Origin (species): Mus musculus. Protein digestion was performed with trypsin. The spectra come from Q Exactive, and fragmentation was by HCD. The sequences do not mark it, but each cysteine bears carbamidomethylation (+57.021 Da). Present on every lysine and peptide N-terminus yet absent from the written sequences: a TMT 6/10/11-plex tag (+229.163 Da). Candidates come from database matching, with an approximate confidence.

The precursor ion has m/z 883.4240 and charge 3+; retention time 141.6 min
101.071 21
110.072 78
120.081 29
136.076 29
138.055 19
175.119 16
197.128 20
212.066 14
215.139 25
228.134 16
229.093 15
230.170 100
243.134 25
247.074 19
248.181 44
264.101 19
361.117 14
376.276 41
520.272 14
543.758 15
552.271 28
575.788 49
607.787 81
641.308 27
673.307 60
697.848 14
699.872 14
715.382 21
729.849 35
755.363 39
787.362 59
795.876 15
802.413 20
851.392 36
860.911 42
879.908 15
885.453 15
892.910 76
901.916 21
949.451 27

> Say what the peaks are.
y2 (264.101), b4 (715.382), b5 (802.413), b6 (949.451), b7^2+ (543.758), b8^2+ (607.787), b9^2+ (673.307), b10^2+ (729.849), b11^2+ (787.362), b12^2+ (851.392), b13^2+ (901.916), y2-NH3 (247.074), y3-NH3 (361.117), b6-CH4SO (885.453), b13-H2O^2+ (892.910), TL-H2O internal (197.128), TL internal (215.139), NL internal (228.134), NN internal (229.093), LE internal (243.134), immonium Q (101.071), immonium H (110.072), cleaved tag (230.170)

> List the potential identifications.
EENLSM[+15.9949]HQMLDQTLLELNNM
Reliability: 99%
Not ruled out: none in contention

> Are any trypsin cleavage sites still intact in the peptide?
Missed sites: 0.